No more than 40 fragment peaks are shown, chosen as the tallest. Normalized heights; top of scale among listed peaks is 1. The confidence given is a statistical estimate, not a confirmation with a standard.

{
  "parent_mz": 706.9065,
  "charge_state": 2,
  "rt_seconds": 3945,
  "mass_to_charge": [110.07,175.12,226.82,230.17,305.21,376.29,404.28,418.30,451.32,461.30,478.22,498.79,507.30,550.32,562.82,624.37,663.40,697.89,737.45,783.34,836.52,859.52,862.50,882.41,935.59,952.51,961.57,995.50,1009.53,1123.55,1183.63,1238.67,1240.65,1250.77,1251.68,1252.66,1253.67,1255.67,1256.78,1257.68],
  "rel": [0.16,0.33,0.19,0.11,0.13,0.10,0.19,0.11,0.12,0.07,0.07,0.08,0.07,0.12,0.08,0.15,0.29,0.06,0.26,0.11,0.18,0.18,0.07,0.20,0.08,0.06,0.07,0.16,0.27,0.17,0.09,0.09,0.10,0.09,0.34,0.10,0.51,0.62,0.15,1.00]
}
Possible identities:
#1 [TMTpro]-VGYLVVSTDR (near certain, 99%)
Matched intensity: 26%
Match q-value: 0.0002
Measured neutral mass: 1411.798 Da
Fragment matches: [(175.12, "y1"), (305.21, "whole tag"), (376.29, "a1"), (404.28, "b1"), (461.30, "b2"), (478.22, "y4"), (624.37, "b3"), (737.45, "b4"), (836.52, "b5"), (935.59, "b6"), (952.51, "y8"), (1009.53, "y9")]
Probable second peptide in the scan: [TMTpro]-SGTLPVHQIVGMGEAYR (3+), giving b3 550.32, b4 663.40, y7 783.34, b6 859.52, y8 882.41, y9 995.50, y10 1123.55

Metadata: Proteins were subjected to digestion with trypsin. Tandem mass spectra were obtained on Orbitrap Fusion Lumos.